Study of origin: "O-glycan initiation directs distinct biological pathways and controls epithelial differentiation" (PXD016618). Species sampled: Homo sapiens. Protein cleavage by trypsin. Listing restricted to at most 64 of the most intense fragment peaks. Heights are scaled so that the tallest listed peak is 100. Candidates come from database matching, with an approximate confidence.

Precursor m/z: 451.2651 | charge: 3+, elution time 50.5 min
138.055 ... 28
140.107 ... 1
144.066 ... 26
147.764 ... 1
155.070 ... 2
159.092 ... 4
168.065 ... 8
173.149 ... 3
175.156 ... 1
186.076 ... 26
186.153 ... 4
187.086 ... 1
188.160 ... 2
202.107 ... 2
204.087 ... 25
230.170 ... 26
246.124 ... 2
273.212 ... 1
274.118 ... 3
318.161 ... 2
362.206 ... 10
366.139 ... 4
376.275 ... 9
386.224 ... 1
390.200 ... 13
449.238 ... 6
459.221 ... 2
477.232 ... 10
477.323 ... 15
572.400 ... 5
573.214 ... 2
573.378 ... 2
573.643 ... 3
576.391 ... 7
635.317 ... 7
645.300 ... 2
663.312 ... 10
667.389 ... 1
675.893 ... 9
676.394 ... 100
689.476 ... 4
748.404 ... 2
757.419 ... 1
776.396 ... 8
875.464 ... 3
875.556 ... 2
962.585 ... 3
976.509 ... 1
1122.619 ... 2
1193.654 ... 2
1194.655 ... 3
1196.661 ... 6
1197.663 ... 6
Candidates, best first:
- [TMT6plex]-C[Carbamidomethyl]SWLVTK[TMT6plex] (very high)
Formula: C56[13C]8H104N12[15N]2O15S
Calculated mass: 1350.7735 Da
Error: -0.0 ppm
Share of listed intensity explained: 57%
Protein's organism: Homo sapiens
Precursor neutral mass: 1350.773 Da
What each peak is: 376.275 y1; 477.323 y2; 576.391 y3; 689.476 y4; 875.556 y5; 962.585 y6; 390.200 b1; 477.232 b2; 663.312 b3; 776.396 b4; 875.464 b5; 976.509 b6; 459.221 b2-18; 645.300 b3-18; 362.206 a1; 449.238 a2; 635.317 a3; 748.404 a4; 676.394 p^2; 159.092 W immonium; 230.170 cleaved tag